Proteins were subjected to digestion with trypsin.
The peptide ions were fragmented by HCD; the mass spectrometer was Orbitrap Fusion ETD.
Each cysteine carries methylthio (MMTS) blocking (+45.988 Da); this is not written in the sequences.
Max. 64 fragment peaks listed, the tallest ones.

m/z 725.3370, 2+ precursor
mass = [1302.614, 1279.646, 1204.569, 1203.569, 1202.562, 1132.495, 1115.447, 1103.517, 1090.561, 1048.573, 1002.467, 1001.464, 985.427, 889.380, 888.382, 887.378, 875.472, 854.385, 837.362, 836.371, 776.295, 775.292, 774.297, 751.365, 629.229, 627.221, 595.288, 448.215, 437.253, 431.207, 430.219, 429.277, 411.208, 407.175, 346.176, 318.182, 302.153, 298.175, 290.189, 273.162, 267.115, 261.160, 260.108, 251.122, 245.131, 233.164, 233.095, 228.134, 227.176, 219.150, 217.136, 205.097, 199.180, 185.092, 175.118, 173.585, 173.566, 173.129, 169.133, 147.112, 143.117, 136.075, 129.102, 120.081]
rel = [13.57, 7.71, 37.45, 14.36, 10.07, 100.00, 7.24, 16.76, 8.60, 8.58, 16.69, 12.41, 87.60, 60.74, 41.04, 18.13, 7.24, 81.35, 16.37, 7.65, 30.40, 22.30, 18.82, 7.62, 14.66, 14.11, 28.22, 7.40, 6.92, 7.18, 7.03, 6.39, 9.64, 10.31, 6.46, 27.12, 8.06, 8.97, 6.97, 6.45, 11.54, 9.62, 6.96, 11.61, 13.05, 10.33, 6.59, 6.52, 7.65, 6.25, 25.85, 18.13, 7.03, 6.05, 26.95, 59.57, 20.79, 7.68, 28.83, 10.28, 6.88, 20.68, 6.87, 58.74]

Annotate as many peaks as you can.
  175.12 y1
  448.22 y4
  595.29 y5
  854.39 y7
  985.43 y8
  1132.50 y9
  1302.61 y11
  205.10 b2
  318.18 b3
  1002.47 b8
  836.37 y7-H2O
  837.36 y7-NH3
  290.19 a3
  233.16 internal IF-CO
  260.11 internal MQ
  261.16 internal IF
  407.18 internal FMQ
  120.08 F immonium

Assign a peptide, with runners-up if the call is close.
- FGIFMQMFSGER (prob. 99%)
Further peaks fit a co-eluting peptide: LMTTILFSSECR (2+), giving b2 245.13, y5 627.22, y6 774.30, y7 887.38, y10 1202.56